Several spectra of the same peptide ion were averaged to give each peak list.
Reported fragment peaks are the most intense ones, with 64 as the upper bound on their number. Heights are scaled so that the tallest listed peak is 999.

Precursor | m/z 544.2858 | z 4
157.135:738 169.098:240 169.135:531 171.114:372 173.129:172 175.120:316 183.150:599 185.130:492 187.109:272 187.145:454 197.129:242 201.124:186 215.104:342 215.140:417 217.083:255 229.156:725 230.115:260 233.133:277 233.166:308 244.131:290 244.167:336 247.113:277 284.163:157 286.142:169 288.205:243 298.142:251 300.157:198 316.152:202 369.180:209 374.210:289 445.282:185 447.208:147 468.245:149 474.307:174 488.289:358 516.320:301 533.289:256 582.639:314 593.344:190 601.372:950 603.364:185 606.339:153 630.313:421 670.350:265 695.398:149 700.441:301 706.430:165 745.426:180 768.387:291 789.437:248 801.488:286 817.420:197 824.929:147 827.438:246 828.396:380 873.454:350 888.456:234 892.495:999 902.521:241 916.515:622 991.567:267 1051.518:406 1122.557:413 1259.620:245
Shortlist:
* VDTLPLYLHAYAFHLNMR (almost certain, 99%)
Explained intensity: 26%
Taxon: Escherichia coli
Residues the ladder does not order: V1-D2, Y7-L8, L15-M17
Peaks accounted for:
175.120	y1
187.109	a2
215.104	b2
298.142	b3-H2O
316.152	b3
374.210	internal PLY
533.289	y4
582.639	y14+++
630.313	y10++
670.350	y5
695.398	internal PLYLHA
768.387	y12++
817.420	y6
824.929	y13++
873.454	y14++
888.456	y7
1051.518	y8
1122.557	y9
1259.620	y10

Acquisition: Sample species: Escherichia coli. Fragmentation = HCD.